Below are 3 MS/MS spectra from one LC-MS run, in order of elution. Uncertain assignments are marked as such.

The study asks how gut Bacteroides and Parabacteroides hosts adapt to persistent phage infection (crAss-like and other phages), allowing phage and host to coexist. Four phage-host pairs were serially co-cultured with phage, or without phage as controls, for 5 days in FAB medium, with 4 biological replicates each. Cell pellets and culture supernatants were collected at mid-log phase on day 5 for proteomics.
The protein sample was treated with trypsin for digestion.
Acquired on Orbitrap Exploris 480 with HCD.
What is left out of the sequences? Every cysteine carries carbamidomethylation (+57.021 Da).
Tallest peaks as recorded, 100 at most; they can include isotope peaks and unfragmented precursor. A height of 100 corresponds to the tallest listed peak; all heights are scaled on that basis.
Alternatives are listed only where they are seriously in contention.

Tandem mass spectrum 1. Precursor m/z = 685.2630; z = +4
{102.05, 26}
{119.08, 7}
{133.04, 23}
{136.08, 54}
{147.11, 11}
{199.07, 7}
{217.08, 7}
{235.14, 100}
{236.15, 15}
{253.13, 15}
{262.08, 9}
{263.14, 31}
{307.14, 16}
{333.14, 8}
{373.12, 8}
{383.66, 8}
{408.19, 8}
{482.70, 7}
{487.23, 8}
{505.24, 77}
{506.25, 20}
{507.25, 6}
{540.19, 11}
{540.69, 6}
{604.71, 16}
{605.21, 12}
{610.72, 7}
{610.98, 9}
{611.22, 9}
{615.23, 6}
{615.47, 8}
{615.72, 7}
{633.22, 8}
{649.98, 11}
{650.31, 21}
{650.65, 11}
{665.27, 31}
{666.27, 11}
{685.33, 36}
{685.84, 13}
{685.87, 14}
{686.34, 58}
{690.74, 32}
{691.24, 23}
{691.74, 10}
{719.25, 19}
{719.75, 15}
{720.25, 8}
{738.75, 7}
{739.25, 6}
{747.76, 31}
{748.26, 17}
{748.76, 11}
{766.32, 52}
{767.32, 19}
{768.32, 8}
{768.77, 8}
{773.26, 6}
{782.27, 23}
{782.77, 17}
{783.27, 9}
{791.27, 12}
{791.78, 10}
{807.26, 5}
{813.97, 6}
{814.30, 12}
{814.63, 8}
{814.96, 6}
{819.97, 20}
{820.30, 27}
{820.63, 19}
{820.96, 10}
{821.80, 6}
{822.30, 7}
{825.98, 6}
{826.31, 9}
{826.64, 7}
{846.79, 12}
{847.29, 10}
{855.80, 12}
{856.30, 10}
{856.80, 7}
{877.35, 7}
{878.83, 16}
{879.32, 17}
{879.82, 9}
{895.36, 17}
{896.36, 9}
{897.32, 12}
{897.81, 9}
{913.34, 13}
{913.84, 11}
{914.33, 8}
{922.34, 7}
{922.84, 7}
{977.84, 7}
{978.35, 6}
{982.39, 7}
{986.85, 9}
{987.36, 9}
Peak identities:
ion	m/z
a2	235.14
y4	505.24
Imm-Y	136.08
y6	766.32
y5	665.27
b2	263.14
Imm-E	102.05
Imm-C(cam)	133.04
y4 isotope	506.25
y6 isotope	767.32
b17 2+ isotope	879.32
y7	895.36
y2	307.14
b17 2+	878.83
a2 isotope	236.15
y4 2+	253.13
b18-H2O 2+	913.34
y5 isotope	666.27
b18-H2O 2+ isotope	913.84
y1	147.11
b19 2+ isotope	987.36
y23 3+ isotope	826.31
b19 2+	986.85
y7 isotope	896.36
b17 2+ 2nd isotope	879.82
int. TC	262.08
y4-H2O	487.23
y5 2+	333.14
int. PCD	373.12
y6 2+	383.66
y3	408.19
b18-H2O 2+ 2nd isotope	914.33
int. SE	217.08
y23 3+ 2nd isotope	826.64
b18 2+ isotope	922.84
b15 2+ isotope	822.30
b18 2+	922.34
y7-H2O	877.35
int. SE-H2O	199.07
y8-H2O 2+	482.70
y8	982.39
b18 3+	615.23
b15 2+	821.80
y23 3+	825.98
y4 2nd isotope	507.25
int. PCDHCH	807.26
Plausible peptides:
1. YVPCDHCHGSGAEGDGGSETCPTCK, probability 0.99
Calculated mass: 2737.0261 Da
Intensity explained: 51%
Measured neutral mass: 2737.023 Da

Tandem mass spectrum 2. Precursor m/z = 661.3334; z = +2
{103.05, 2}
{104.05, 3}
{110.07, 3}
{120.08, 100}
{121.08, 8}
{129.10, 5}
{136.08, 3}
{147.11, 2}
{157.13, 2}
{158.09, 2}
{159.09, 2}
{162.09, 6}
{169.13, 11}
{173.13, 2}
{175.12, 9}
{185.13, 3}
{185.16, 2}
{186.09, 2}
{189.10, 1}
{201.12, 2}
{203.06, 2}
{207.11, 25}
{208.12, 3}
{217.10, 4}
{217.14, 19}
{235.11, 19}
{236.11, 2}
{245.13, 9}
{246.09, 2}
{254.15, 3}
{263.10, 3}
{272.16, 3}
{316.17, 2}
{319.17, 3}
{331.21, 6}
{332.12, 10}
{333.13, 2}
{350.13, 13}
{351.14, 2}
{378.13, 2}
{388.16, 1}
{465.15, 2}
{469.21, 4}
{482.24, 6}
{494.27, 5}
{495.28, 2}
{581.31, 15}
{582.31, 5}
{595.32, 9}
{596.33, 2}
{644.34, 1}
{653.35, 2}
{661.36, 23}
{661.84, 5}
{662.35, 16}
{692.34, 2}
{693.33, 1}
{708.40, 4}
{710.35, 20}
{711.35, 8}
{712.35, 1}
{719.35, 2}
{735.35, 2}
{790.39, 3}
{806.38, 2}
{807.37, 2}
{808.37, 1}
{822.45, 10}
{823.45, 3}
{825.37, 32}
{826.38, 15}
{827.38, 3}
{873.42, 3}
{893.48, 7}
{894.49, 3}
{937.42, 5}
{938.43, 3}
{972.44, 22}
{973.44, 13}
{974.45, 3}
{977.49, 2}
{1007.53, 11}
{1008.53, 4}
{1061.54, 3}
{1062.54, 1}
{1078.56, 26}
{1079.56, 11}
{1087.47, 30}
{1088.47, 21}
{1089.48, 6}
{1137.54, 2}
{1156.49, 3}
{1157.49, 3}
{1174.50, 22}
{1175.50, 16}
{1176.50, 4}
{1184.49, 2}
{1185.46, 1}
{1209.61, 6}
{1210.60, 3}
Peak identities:
ion	m/z
y1	175.12
y9	937.42
y8	790.39
Imm-M	104.05
b2	185.13
b3-H2O	254.15
y9 isotope	938.43
b3	272.16
y9-CH4SO	873.42
y7	719.35
y1-NH3	158.09
a2	157.13
y11	1137.54
Plausible peptides:
1. IASIM[+15.9949]AGEGMLGR, probability 0.65
2. IASIMAGEGM[+15.9949]LGR, probability 0.25
The fragments leave the site open.
Measured neutral mass: 1320.652 Da
Probable second peptide in the scan: FSDFDESYGVR/2 at m/z 661.29, with b2 235.11, y3 331.21, b3 350.13, y4 494.27, y5 581.31, y6 710.35, y7 825.37, y8 972.44, y9 1087.47, y10 1174.50

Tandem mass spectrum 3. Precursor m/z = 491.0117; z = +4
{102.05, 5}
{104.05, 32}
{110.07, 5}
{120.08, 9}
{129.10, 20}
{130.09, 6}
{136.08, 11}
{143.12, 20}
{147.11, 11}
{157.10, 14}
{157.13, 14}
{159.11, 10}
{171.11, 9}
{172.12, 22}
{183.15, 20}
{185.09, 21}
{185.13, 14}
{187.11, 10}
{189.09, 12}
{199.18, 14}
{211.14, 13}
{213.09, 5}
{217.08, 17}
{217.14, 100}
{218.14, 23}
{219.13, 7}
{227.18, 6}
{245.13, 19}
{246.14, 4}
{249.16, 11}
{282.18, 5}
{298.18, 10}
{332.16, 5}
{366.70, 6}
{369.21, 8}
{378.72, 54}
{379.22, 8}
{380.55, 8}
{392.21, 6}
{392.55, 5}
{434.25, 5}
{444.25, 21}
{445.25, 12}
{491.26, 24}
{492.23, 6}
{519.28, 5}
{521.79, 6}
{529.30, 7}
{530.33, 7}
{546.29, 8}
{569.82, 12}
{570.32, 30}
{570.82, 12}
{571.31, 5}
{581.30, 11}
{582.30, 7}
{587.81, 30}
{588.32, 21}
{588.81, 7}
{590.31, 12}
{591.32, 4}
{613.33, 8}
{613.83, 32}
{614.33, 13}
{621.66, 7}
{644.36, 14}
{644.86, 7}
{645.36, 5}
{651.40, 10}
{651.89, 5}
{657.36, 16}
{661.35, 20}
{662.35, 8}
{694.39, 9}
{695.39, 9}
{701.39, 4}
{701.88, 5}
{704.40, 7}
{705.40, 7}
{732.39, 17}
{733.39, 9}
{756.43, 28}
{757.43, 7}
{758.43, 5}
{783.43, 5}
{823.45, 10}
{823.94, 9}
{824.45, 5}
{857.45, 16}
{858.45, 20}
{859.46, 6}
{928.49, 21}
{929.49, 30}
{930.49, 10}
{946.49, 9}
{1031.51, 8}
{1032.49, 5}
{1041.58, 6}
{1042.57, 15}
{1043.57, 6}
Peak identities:
ion	m/z
Imm-M	104.05
y9-H2O	928.49
y6	661.35
y1-H2O	129.10
y7	732.39
y5	590.31
y1	147.11
y15 2+	823.45
a2	159.11
b2	187.11
y15 2+ isotope	823.94
y7 isotope	733.39
y9	946.49
y6 isotope	662.35
y1-NH3	130.09
y7 2+	366.70
y15 2+ 2nd isotope	824.45
y4	519.28
Imm-E	102.05
y13 2+ isotope	701.88
y13 2+	701.39
y5 isotope	591.32
Plausible peptides:
1. VSEMIDKLVDVAAAEKDK, probability 0.99
Calculated mass: 1960.0187 Da
Intensity explained: 19%
Measured neutral mass: 1960.018 Da
Probable second peptide in the scan: MISPLAYIHPEAK/3 at m/z 490.60, with b2 245.13, b3 332.16, y4 444.25, y5 581.30, y6 694.39, y7 857.45